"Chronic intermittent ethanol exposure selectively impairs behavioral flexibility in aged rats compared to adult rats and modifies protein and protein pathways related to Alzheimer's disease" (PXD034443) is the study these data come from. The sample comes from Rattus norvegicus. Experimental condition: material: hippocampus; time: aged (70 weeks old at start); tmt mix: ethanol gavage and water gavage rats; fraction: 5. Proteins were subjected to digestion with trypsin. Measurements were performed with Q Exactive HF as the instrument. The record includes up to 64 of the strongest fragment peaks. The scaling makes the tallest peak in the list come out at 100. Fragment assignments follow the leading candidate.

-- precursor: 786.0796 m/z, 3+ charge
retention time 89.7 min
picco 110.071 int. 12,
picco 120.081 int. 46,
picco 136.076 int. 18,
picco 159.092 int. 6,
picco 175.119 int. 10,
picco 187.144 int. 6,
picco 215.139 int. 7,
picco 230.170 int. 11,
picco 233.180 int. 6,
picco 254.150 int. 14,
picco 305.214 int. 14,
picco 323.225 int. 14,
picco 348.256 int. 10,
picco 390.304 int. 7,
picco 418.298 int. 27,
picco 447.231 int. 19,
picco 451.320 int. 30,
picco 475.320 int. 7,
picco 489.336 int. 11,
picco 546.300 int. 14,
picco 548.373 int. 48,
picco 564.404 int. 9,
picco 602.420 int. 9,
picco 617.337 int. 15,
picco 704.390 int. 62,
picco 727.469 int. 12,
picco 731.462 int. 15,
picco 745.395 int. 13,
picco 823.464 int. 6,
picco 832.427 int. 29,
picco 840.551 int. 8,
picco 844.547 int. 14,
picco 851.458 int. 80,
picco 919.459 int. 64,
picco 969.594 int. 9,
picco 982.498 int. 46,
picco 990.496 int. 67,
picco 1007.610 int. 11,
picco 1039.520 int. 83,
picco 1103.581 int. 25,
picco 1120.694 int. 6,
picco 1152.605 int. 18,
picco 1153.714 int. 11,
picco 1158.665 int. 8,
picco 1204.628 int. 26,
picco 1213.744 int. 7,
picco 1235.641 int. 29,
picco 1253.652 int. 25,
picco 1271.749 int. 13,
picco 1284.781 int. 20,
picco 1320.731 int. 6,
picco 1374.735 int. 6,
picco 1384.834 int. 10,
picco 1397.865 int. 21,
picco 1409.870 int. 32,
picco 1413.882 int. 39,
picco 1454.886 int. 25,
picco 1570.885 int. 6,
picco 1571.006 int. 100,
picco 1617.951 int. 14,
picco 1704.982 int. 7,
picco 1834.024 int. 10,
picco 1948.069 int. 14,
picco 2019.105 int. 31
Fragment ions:
| m/z | ion |
|---|---|
| 1039.520 | b7 |
| 851.458 | b5 |
| 990.496 | y10 |
| 919.459 | y9 |
| 704.390 | b4 |
| 982.498 | b6 |
| 120.081 | F immonium |
| 1235.641 | b9-H2O |
| 832.427 | y8 |
| 418.298 | b1 |
| 1204.628 | y12 |
| 1103.581 | y11 |
| 1253.652 | b9 |
| 447.231 | y4 |
| 1152.605 | b8 |
| 617.337 | y6 |
| 305.214 | cleaved tag |
| 546.300 | y5 |
| 745.395 | y7 |
| 175.119 | y1 |
| 390.304 | a1 |
| 215.139 | LT internal |
| 475.320 | b2 |
| 1374.735 | y14 |
| 823.464 | a5 |
| 187.144 | LT-CO internal |
First choice: (+304.21)-LGNDFMGLTLASSQAVSNAR - 0.99
Modified residues: a TMTpro tag on the N-terminus | Molecular formula: C94[13C]7H167N27[15N]2O33S | Calculated monoisotopic mass: 2355.2177 Da | Precursor error: -0.3 ppm | Bond coverage: 16 of 19 | Observed mass: 2355.217 Da | Residues the ladder does not order: N3-D4, S17-A19
Probably mixed in: (+304.21)-IAIEIYLK(+304.21) (2+, m/z 786.01): y1 451.320, b2 489.336, y2 564.404, b3 602.420, y3 727.469, b4 731.462, y4 840.551, b5 844.547, y5 969.594, b6 1007.610, b7 1120.694, y7 1153.714